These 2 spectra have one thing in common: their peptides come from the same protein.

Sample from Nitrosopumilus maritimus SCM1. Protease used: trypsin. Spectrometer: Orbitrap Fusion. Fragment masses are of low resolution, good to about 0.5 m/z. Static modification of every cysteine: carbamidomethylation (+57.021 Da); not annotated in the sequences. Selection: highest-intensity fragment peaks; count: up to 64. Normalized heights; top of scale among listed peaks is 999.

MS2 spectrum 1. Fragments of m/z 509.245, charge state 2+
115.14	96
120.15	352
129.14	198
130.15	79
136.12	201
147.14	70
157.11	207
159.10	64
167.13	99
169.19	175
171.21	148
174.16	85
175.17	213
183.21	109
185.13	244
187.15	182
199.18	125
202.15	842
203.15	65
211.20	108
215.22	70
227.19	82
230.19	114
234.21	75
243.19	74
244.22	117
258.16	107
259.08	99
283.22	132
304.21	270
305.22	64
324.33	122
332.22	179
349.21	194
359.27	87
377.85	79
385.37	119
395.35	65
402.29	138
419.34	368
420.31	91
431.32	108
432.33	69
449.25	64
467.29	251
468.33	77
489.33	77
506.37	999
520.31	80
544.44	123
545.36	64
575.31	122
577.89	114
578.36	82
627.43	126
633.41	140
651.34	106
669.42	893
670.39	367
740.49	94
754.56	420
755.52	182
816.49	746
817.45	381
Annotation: 506.37 is y4+ | 669.42 is y5+ | 202.15 is b2+ | 816.49 is y6+ | 817.45 is y6+ isotope | 419.34 is y3+ | 670.39 is y5+ isotope | 120.15 is imm(F) | 304.21 is y2-H2O+ | 185.13 is b2-NH3+ | 175.17 is y1+ | 157.11 is y1-H2O+ | 136.12 is imm(Y) | 349.21 is b3+ | 332.22 is b3-NH3+ | 402.29 is y3-NH3+ | 420.31 is y3+ isotope | 174.16 is a2+ | 489.33 is y4-NH3+
ID: SNFYSPFR
Probability correct: 99%
Lower-ranked matches: none

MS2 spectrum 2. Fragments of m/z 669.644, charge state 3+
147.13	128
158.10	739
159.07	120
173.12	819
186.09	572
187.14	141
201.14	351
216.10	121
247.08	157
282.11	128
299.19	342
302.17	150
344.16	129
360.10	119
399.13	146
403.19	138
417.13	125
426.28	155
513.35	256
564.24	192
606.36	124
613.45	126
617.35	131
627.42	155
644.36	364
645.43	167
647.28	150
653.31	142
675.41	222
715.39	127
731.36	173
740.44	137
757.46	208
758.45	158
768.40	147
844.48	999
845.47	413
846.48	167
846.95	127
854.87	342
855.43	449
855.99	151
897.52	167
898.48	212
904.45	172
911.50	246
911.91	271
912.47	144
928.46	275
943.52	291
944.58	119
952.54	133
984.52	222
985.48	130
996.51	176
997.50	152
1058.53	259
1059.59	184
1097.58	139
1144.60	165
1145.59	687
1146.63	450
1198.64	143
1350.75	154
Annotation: 844.48 is y8+ | 158.10 is a2+ | 1145.59 is y11+ | 186.09 is b2+ | 1146.63 is y11+ isotope | 845.47 is y8+ isotope | 644.36 is y6+ | 201.14 is y2-NH3+ | 299.19 is b3+ | 854.87 is y16++ | 943.52 is y9+ | 911.91 is y17++ | 1058.53 is y10+ | 513.35 is y5+ | 675.41 is y13++ | 757.46 is y7+ | 1059.59 is y10+ isotope | 645.43 is y6+ isotope | 426.28 is y4+ | 647.28 is y12++ | 147.13 is y1+ | 715.39 is b7+ | 944.58 is y9+ isotope
ID: NALDDEGFSDVSIMSHAAK
Probability correct: 99%
Lower-ranked matches: none

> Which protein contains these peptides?
Delta-aminolevulinic acid dehydratase (Nmar_0509, A9A1Z2).

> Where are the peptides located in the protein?
NALDDEGFSDVSIMSHAAK (178-196), SNFYSPFR (199-206).

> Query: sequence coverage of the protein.
covered=27; length=326 residues; coverage=8%